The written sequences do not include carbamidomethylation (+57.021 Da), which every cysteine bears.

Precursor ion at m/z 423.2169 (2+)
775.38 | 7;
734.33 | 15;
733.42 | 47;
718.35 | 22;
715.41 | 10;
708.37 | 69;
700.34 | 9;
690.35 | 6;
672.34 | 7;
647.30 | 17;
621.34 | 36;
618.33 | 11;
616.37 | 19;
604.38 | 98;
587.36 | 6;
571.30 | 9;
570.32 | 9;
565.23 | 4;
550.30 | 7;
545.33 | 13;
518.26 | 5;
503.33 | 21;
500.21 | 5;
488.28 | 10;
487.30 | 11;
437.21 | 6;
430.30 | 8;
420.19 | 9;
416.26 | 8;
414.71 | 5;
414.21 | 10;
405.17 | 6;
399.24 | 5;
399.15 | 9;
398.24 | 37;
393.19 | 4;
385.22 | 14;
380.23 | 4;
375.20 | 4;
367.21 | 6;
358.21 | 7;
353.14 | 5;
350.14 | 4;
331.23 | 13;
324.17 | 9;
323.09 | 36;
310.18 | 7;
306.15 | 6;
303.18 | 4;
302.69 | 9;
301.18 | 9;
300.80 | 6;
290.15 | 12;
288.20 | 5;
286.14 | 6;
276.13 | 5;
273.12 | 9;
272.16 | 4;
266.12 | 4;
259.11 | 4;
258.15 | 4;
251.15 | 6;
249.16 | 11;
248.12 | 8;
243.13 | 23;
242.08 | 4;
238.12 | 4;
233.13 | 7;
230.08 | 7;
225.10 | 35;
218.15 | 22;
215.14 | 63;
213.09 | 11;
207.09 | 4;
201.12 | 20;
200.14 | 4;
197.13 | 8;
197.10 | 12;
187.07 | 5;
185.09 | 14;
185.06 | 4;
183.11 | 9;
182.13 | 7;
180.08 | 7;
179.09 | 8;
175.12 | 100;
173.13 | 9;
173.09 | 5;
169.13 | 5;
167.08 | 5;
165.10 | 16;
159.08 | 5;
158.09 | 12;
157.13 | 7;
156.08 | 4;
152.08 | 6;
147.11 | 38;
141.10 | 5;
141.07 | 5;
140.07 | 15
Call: HSAIFDR
Confidence: 0.99
Competing matches: none
Modifications: none; Calculated mass: 844.4192 Da; Mass error: +0.1 ppm; Backbone bonds with an ion: 6 of 6; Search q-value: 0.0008
What each peak is: 175.12 (y1), 290.15 (y2), 437.21 (y3), 550.30 (y4), 621.34 (y5), 708.37 (y6), 225.10 (b2), 158.09 (y1-NH3), 273.12 (y2-NH3), 420.19 (y3-NH3), 690.35 (y6-H2O), 207.09 (b2-H2O), 197.10 (a2), 414.21 (p-H2O(2+)), 414.71 (p-NH3(2+)), 272.16 (internal SAI)

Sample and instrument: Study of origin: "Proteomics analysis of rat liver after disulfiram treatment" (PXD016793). Species of origin: Rattus norvegicus. Liver homogenized in sodium deoxycholate buffer, reduced/alkylated (TCEP, chloroacetamide), trypsin digested, SDB-RPS StageTip cleanup; nanoLC C18 120 min gradient, Q Exactive HF-X DDA top20 HCD positive mode; MaxQuant LFQ. Sample details: strain: Sprague-Dawley; material: liver; treatment: disulfiram; dose: 100 mg/kg body weight; medium: standard diet; time: 12 weeks. Peptides were generated by digestion with trypsin. The fragmentation method was HCD.